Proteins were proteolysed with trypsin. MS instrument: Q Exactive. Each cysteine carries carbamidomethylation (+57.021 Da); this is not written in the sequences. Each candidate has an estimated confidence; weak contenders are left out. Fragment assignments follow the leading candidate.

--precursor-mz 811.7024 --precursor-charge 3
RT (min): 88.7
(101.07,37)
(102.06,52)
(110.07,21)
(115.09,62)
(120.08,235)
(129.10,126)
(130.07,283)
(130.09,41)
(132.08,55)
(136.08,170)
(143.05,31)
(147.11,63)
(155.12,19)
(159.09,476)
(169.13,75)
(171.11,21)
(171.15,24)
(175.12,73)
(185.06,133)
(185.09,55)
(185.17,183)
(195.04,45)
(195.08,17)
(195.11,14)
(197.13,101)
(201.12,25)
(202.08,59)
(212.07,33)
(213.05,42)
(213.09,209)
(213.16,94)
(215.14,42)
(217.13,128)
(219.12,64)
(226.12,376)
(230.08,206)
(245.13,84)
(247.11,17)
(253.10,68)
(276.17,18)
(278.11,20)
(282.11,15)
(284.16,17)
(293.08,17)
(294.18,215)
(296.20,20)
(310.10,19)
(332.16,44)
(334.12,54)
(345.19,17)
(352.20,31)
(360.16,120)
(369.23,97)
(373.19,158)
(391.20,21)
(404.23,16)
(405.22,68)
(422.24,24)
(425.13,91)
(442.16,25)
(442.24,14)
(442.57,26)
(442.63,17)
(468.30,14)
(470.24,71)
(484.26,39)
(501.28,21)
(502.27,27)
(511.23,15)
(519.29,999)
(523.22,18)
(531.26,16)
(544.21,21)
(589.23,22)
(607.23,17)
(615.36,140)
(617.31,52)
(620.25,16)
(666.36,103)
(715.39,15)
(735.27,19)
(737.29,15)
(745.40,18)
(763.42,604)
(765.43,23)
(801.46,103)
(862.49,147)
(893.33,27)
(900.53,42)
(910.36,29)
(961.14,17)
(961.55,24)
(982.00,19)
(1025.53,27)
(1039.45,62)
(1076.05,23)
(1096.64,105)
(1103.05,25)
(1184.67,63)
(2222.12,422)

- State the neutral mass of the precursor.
  2432.085 Da, obtained as 3 × (m/z − 1.00728).

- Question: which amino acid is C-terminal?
  Lysine, i.e. K.

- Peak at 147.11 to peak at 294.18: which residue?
  The residue mass of phenylalanine (F) is 147.07, which matches the gap of 147.07.

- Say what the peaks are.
  147.11	y1
294.18	y2
422.24	y3
519.29	y4
666.36	y5
763.42	y6
862.49	y7
961.55	y8
230.08	b2
442.16	b4
589.23	b5
129.10	y1-H2O
130.09	y1-NH3
276.17	y2-H2O
404.23	y3-H2O
405.22	y3-NH3
501.28	y4-H2O
502.27	y4-NH3
212.07	b2-H2O
213.05	b2-NH3
310.10	b3-NH3
425.13	b4-NH3
735.27	b6-NH3
202.08	a2
169.13	int(VP-CO)
185.09	int(PD-CO)
197.13	int(VP)
213.09	int(PD)
217.13	int(PF-CO)
219.12	int(M(+15.99)V-CO)
226.12	int(PQ)
245.13	int(PF)
247.11	int(M(+15.99)V)
278.11	int(YN)
296.20	int(VVP)
334.12	int(WM(+15.99))
360.16	int(PDF)
373.19	int(FPQ)
617.31	int(PFPQF)
101.07	imm. Q
102.06	imm. E
120.08	imm. F
136.08	imm. Y
159.09	imm. W

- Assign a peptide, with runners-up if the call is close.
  {"DNPDFYNSGEWM(+15.99)VVPFPQFK": 0.99}